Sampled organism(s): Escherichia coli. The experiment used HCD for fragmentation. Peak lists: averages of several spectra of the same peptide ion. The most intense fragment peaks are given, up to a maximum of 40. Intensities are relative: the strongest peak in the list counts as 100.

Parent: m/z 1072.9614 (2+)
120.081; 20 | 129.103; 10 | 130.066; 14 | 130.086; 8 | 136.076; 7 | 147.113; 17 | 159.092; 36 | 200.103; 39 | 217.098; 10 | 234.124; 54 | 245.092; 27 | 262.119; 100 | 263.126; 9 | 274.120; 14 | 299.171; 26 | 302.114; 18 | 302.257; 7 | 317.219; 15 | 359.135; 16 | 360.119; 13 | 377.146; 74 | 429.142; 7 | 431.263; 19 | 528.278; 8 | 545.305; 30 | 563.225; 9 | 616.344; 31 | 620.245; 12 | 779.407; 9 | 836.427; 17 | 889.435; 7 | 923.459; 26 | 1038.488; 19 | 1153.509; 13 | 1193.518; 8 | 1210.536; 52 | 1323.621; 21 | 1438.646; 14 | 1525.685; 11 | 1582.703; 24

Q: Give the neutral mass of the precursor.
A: (m/z − 1.00728) × 2 = 2143.908 Da.

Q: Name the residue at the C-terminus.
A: Lysine, i.e. K.

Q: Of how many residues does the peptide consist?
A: Peptide length = 20 residues.

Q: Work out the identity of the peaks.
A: {"y1": 147.113, "y3": 317.219, "y4": 431.263, "y5": 545.305, "y6": 616.344, "y7": 779.407, "y8": 836.427, "y9": 923.459, "y10": 1038.488, "y11": 1153.509, "y12": 1210.536, "y13": 1323.621, "y14": 1438.646, "y15": 1525.685, "y16": 1582.703, "b2": 262.119, "b3": 377.146, "b4": 563.225, "b5": 620.245, "y1-H2O": 129.103, "y1-NH3": 130.086, "y5-NH3": 528.278, "y12-NH3": 1193.518, "b2-NH3": 245.092, "b3-H2O": 359.135, "b3-NH3": 360.119, "a2": 234.124, "int(DW-CO)": 274.120, "int(DW)": 302.114, "immonium F": 120.081, "immonium Y": 136.076, "immonium W": 159.092, "b2 isotope": 263.126}

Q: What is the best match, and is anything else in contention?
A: NFDWGSDLGDDSGYANNGIK 0.99

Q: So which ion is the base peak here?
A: For m/z 262.119, the assignment is b2: the first 2 residues (NF), charge 1+.